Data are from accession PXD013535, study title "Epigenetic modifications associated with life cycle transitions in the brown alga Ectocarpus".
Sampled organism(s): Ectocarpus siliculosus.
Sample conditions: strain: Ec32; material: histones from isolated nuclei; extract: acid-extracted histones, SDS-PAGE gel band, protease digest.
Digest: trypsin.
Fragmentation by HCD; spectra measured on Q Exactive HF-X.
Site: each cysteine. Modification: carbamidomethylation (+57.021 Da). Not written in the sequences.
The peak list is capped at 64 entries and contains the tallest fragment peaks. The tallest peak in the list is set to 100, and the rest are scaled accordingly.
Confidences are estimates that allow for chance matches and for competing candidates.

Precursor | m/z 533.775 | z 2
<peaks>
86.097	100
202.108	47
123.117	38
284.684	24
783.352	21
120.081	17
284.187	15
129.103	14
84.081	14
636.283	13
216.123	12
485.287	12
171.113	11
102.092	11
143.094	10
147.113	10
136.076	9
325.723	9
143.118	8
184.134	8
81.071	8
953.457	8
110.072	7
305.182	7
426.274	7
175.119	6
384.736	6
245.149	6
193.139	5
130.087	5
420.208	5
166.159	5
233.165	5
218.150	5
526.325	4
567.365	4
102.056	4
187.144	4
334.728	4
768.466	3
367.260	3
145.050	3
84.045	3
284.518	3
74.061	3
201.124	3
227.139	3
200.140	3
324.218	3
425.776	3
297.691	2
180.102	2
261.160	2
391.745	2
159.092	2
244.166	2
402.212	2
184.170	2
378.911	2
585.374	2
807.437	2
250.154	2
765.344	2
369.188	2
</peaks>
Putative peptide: LGIFTDDSAK - 0.99
Modified residues: none
Formula: C47H75N11O17
Share of listed intensity explained: 43%
Bonds covered: 8 of 9
Protein match: Uncharacterized protein (Esi_0174_0005, D8LGL1)
Measured neutral mass: 1065.535 Da
Matched peaks: T immonium = 74.06; K-NH3 immonium = 84.08; L/I immonium = 86.10; F immonium = 120.08; y1-H2O = 129.10; y1-NH3 = 130.09; a2 = 143.12; y1 = 147.11; b2 = 171.11; y2-H2O = 200.14; y2-NH3 = 201.12; y2 = 218.15; y3 = 305.18; y4 = 420.21; y6 = 636.28; y7-H2O = 765.34; y7 = 783.35; y9 = 953.46